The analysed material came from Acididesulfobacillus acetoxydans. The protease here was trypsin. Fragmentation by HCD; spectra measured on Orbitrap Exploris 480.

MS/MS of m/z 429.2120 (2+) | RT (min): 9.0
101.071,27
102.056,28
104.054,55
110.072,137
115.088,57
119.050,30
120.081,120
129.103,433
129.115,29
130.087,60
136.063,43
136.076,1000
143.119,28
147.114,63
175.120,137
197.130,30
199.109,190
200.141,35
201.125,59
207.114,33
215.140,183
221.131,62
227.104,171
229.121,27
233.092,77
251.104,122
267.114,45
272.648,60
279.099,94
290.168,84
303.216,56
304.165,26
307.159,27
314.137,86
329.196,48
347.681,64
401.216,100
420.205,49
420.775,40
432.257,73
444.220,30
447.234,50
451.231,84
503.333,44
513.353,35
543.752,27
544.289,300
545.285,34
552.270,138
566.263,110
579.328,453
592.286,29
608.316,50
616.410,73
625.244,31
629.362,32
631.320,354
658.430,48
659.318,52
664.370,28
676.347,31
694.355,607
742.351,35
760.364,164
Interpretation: PESPGASGR
Chance of being right: 0.99
Molecular formula: C34H56N12O14 | Error: +6.5 ppm | Intensity explained: 24% | Bond coverage: 5 of 8 | Protein: tRNA (guanine-N(1)-)-methyltransferase (trmD, A0A8S0X0Q5) | Residues the ladder does not order: G5-G8
Assignments: [(102.06, "imm. E"), (129.12, "imm. R"), (175.12, "y1+"), (199.11, "a2+"), (227.10, "b2+"), (272.65, "y6++"), (307.16, "y7-H2O++"), (314.14, "b3+"), (420.21, "precursor-H2O++"), (447.23, "y5+"), (544.29, "y6+"), (631.32, "y7+"), (742.35, "y8-H2O+"), (760.36, "y8+")]